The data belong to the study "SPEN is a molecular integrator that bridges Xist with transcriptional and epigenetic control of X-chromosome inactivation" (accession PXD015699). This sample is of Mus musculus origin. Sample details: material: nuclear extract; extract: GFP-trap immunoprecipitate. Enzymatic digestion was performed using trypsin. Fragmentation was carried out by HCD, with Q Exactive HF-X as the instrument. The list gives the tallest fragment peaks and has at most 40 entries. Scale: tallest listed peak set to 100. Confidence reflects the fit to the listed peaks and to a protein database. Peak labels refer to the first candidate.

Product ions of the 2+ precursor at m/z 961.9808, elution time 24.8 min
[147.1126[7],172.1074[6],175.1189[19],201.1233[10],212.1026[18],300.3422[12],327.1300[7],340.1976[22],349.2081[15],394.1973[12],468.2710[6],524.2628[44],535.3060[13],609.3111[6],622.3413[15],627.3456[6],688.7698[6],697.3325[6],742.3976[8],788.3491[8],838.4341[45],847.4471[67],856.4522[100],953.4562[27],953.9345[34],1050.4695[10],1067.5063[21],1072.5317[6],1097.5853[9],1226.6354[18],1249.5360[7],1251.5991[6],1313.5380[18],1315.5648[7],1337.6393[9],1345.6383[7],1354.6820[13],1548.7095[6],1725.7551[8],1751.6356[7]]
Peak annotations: 147.11 -> y1; 349.21 -> y3; 535.31 -> y5; 622.34 -> y6; 856.45 -> y8; 1097.59 -> y10; 1226.64 -> y11; 847.45 -> y15²⁺; 327.13 -> b3; 697.33 -> b6; 1067.51 -> b9; 838.43 -> y8-H2O; 201.12 -> internal VT; 212.10 -> internal PN; 340.20 -> internal PNK
Leading candidate: NDPNKQEQIPHSSVTTK
Posterior probability: 99%
PTMs: none; Monoisotopic mass: 1921.9494 Da; Precursor error: -1.2 ppm; Bond coverage: 9 of 16; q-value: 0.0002; From protein: Paraneoplastic antigen-like protein 5 (Pnma5, Q5DTT8); Taxon: Mus musculus; Measured neutral mass: 1921.947 Da